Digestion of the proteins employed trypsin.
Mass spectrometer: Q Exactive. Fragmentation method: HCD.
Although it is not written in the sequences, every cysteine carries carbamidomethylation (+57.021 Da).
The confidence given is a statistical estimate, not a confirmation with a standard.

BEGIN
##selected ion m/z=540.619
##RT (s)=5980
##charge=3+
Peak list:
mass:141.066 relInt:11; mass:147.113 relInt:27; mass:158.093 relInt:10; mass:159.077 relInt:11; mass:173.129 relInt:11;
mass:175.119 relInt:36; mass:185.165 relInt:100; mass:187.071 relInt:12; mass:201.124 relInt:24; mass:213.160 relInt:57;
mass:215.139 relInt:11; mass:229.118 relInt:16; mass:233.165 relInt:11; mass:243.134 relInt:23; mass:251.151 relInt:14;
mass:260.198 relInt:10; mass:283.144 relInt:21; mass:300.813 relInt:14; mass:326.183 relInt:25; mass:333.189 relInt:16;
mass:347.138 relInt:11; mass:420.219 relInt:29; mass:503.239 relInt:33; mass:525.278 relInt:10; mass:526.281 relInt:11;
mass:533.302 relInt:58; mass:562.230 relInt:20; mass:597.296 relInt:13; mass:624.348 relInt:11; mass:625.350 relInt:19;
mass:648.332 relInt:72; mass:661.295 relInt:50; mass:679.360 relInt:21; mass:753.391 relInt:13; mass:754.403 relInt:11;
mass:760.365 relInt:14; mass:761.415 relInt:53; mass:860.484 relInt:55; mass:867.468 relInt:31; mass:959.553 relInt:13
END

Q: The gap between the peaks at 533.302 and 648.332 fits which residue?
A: Gap of 115.030 observed, consistent with residue mass 115.027 for aspartate (D).

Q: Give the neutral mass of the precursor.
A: 1618.835 Da, i.e. (m/z − 1.00728) × 3.

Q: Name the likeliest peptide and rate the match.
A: AM(+15.99)GASQVVVIDLSASR
Assignment confidence: firm

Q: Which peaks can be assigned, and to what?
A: y1 175.119; y3 333.189; y4 420.219; y5 533.302; y6 648.332; y7 761.415; y8 860.484; y9 959.553; b4 347.138; b6 562.230; b7 661.295; b8 760.365; y1-17 158.093; b7-64 597.296; internal-AS-18 141.066; internal-AS 159.077; internal-LS-28 173.129; internal-VI-28 185.165; internal-LS 201.124; internal-VI 213.160; internal-ID 229.118

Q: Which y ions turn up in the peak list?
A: y1, y3, y4, y5, y6, y7, y8 and y9.

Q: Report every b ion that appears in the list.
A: b4, b6, b7 and b8.

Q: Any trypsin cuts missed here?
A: No missed sites.